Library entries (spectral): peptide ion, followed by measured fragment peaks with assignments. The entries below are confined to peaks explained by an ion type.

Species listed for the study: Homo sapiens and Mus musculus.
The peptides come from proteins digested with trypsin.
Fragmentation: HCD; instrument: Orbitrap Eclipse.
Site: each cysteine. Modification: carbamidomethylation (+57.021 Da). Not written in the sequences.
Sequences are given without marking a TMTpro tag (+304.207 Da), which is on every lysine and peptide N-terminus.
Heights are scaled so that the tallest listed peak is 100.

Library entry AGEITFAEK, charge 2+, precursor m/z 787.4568
	120.081/6 "imm(F)"
	305.214/54 "intact tag"
	348.257/21 "a1"
	376.252/42 "b1"
	433.273/16 "b2"
	451.320/71 "y1"
	534.321/19 "a3"
	562.316/100 "b3"
	562.350/7 "y2-H2O"
	580.363/28 "y2"
	647.404/16 "a4"
	651.400/41 "y3"
	675.400/47 "b4"
	758.436/14 "b5-H2O"
	776.447/44 "b5"
	798.468/27 "y4"
	895.520/16 "a6"
	899.515/28 "y5"
	905.505/16 "b6-H2O"
	923.515/28 "b6"
	994.552/32 "b7"
	1012.598/13 "y6"
	1095.600/5 "a8"
	1123.595/23 "b8"
	1198.663/11 "y8"
Reliability: firm, 99%

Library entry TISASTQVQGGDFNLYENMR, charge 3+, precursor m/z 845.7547
	120.081/21 "imm(F)"
	136.076/13 "imm(Y)"
	158.092/11 "y1-NH3"
	175.119/41 "y1"
	200.139/11 "QV-CO internal"
	228.134/13 "QV internal"
	230.114/19 "TQ internal"
	262.119/14 "FN internal"
	305.215/11 "intact tag"
	306.160/12 "y2"
	403.176/18 "y3-NH3"
	406.262/61 "b1"
	420.203/33 "y3"
	491.352/11 "a2"
	519.347/72 "b2"
	549.245/25 "y4"
	588.368/70 "b3-H2O"
	606.379/93 "b3"
	649.421/17 "a4"
	659.405/23 "b4-H2O"
	677.415/100 "b4"
	712.308/42 "y5"
	746.437/76 "b5-H2O"
	764.447/59 "b5"
	825.393/24 "y6"
	847.484/37 "b6-H2O"
	865.495/22 "b6"
	922.408/10 "y7-NH3"
	939.435/25 "y7"
	975.543/14 "b7-H2O"
	993.553/35 "b7"
	1086.503/67 "y8"
	1201.529/12 "y9"
	1258.551/21 "y10"
	1315.572/82 "y11"
	1425.621/13 "y12-H2O"
	1426.616/33 "y12-NH3"
	1443.631/29 "y12"
	1542.699/13 "y13"
Reliability: firm, 99%

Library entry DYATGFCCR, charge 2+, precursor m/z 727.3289
	120.080/9 "imm(F)"
	136.075/3 "imm(Y)"
	158.092/7 "y1-NH3"
	175.119/17 "y1"
	305.214/5 "intact tag"
	306.144/3 "TGF internal"
	318.123/13 "y2-NH3"
	321.068/7 "CC internal"
	335.149/8 "y2"
	420.241/17 "b1"
	478.153/18 "y3-NH3"
	495.180/3 "y3"
	555.309/3 "a2"
	583.305/11 "b2"
	625.222/3 "y4-NH3"
	642.250/4 "y4"
	654.342/12 "b3"
	682.243/4 "y5-NH3"
	699.270/10 "y5"
	755.388/4 "b4"
	783.290/7 "y6-NH3"
	794.398/3 "b5-H2O"
	800.317/10 "y6"
	812.410/15 "b5"
	871.354/11 "y7"
	931.483/7 "a6"
	959.480/5 "b6"
	1017.393/5 "y8-NH3"
	1034.417/100 "y8"
Reliability: firm, 99%

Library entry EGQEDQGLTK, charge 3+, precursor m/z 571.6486
	186.087/9 "GQ internal"
	215.139/8 "LT internal"
	227.066/13 "ED-H2O internal"
	244.093/13 "DQ internal"
	245.077/6 "ED internal"
	276.688/3 "y2++"
	301.114/5 "DQG internal"
	305.214/19 "intact tag"
	406.262/7 "a1"
	434.257/59 "b1"
	451.320/66 "y1"
	473.268/12 "b2-H2O"
	491.278/31 "b2"
	534.357/5 "y2-H2O"
	552.368/100 "y2"
	591.342/14 "a3"
	601.328/3 "b3-H2O"
	619.337/62 "b3"
	665.452/11 "y3"
	704.462/5 "y4-H2O"
	720.385/10 "a4"
	722.473/24 "y4"
	731.353/7 "b4-NH3"
	748.379/32 "b4"
	833.506/3 "y5-NH3"
	845.395/4 "b5-H2O"
	863.406/39 "b5"
	963.467/3 "a6"
	991.464/11 "b6"
	1031.460/5 "b7-NH3"
	1048.485/23 "b7"
Reliability: firm, 99%

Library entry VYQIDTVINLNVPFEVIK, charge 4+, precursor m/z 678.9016
	120.081/12 "imm(F)"
	136.075/22 "imm(Y)"
	173.128/6 "TV-CO internal"
	183.113/8 "TV-H2O internal"
	200.139/7 "IN-CO internal"
	201.123/7 "TV internal"
	214.118/5 "NV internal"
	217.082/5 "DT internal"
	217.133/30 "PF-CO internal"
	228.134/36 "IN internal"
	229.118/5 "ID internal"
	245.128/23 "PF internal"
	277.118/7 "FE internal"
	292.129/10 "YQ internal"
	305.214/19 "intact tag"
	341.218/6 "INL internal"
	342.177/11 "NLN internal"
	374.171/26 "PFE internal"
	376.288/10 "a1"
	404.283/50 "b1"
	451.320/100 "y1"
	455.261/5 "INLN internal"
	473.238/11 "VPFE internal"
	564.404/69 "y2"
	567.346/35 "b2"
	586.324/6 "PFEVI internal"
	663.472/20 "y3"
	695.404/80 "b3"
	792.514/10 "y4"
	808.488/25 "b4"
	906.491/6 "b5-NH3"
	923.516/22 "b5"
	1006.551/28 "b6-H2O"
	1024.562/19 "b6"
	1036.633/25 "y6"
	1105.621/9 "b7-H2O"
	1123.630/16 "b7"
Reliability: firm, 99%

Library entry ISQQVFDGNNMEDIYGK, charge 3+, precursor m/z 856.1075
	120.081/17 "imm(F)"
	136.076/8 "imm(Y)"
	172.072/3 "GN internal"
	216.098/5 "SQ internal"
	218.096/4 "NM-CO internal"
	235.108/3 "FD-CO internal"
	245.077/4 "ED internal"
	246.091/5 "NM internal"
	261.091/4 "ME internal"
	263.103/8 "FD internal"
	286.115/5 "GNN internal"
	287.099/4 "DGN internal"
	305.215/22 "intact tag"
	376.118/8 "MED internal"
	390.304/22 "a1"
	418.299/69 "b1"
	451.320/23 "y1"
	487.320/7 "b2-H2O"
	505.331/25 "b2"
	508.342/84 "y2"
	605.395/7 "a3"
	615.379/10 "b3-H2O"
	633.390/41 "b3"
	671.405/78 "y3"
	733.453/15 "a4"
	744.425/4 "b4-NH3"
	761.448/100 "b4"
	784.489/12 "y4"
	832.522/13 "a5"
	843.491/5 "b5-NH3"
	860.516/58 "b5"
	899.516/11 "y5"
	979.590/4 "a6"
	1007.585/17 "b6"
	1028.559/7 "y6"
	1122.612/14 "b7"
	1179.634/4 "b8"
Reliability: firm, 99%